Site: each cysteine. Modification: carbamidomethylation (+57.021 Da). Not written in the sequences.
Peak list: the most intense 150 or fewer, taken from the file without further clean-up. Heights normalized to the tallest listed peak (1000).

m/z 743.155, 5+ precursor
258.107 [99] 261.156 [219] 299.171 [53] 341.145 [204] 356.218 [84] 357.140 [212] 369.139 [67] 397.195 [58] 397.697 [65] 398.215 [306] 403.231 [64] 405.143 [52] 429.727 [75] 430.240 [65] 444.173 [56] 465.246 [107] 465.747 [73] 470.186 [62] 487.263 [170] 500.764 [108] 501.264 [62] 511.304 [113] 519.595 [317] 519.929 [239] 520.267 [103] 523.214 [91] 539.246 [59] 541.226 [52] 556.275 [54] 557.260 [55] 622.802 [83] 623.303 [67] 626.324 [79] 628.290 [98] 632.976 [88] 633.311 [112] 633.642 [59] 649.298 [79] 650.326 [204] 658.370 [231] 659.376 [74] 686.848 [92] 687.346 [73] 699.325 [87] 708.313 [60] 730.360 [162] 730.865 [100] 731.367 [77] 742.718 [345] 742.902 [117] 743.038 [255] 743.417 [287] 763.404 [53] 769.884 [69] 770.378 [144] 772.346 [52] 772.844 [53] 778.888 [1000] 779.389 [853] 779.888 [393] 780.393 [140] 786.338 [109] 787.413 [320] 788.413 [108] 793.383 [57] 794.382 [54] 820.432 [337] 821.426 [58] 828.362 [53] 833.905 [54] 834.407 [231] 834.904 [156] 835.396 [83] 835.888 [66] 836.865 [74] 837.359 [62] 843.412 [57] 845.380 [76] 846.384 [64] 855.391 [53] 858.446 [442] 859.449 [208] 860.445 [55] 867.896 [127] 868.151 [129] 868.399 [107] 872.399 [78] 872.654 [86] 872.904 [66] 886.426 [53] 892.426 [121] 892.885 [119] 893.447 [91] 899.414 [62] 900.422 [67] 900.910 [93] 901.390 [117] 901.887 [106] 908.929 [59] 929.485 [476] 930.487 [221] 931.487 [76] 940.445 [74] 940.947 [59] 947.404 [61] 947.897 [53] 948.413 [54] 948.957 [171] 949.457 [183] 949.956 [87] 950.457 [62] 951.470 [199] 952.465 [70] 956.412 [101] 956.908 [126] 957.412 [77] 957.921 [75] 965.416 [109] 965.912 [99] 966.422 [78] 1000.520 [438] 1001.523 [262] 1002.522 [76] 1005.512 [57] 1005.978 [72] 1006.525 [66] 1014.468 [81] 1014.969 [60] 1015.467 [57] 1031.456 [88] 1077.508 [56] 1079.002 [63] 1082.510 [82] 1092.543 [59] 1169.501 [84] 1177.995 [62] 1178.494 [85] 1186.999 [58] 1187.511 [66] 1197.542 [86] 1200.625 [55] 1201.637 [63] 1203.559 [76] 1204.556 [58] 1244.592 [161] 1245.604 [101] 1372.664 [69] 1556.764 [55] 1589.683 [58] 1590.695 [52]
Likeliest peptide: LLEQETAWTHGKEEYPDQPSGDSLAAAEFLHNK
ID confidence: 0.99
Formula: C164H243N43O56
Theoretical neutral mass: 3710.7489 Da
Bonds covered: 16 of 32
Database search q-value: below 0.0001
Taxon: Nematostella vectensis
Order not shown by the fragments: L1-E3, Q4-Y15, G21-D22, S23-L24, N32-K33
Peaks accounted for: 258.107: EQ internal; 261.156: y2; 341.145: PDQ internal; 356.218: b3; 357.140: PSGD internal; 398.215: y3; 429.727: y7^2+; 444.173: PSGDS internal; 465.246: y8^2+; 465.747: y8^2+ isotope; 500.764: y9^2+; 501.264: y9^2+ isotope; 511.304: y4; 519.595: y15^3+; 519.929: y15^3+ isotope; 520.267: y15^3+ 2nd isotope; 557.260: PSGDSL internal; 632.976: y18^3+; 633.311: y18^3+ isotope; 633.642: y18^3+ 2nd isotope; 658.370: y5; 659.376: y5 isotope; 686.848: y13^2+; 687.346: y13^2+ isotope; 730.360: y14^2+; 730.865: y14^2+ isotope; 731.367: y14^2+ 2nd isotope; 769.884: y15-18^2+; 770.378: y6-17; 778.888: y15^2+; 779.389: y15^2+ isotope; 779.888: y15^2+ 2nd isotope; 780.393: y15^2+ 3rd isotope; 787.413: y6; 788.413: y6 isotope; 833.905: y16-18^2+; 834.407: y16-17^2+; 834.904: y16-17^2+ isotope; 858.446: y7; 859.449: y7 isotope; 860.445: y7 2nd isotope; 900.422: y17^2+; 929.485: y8; 930.487: y8 isotope; 931.487: y8 2nd isotope; 940.445: y18-17^2+; 940.947: y18-17^2+ isotope; 948.957: y18^2+; 949.457: y18^2+ isotope; 949.956: y18^2+ 2nd isotope; 950.457: y18^2+ 3rd isotope; 1000.520: y9; 1001.523: y9 isotope; 1002.522: y9 2nd isotope; 1014.468: b17^2+; 1014.969: b17^2+ isotope; 1015.467: b17^2+ 2nd isotope; 1200.625: y11; 1201.637: y11 isotope; 1556.764: y15

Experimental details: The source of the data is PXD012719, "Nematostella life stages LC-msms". Organism(s): Nematostella vectensis. Digestion was done with trypsin. Instrument: Q Exactive (fragmentation by HCD).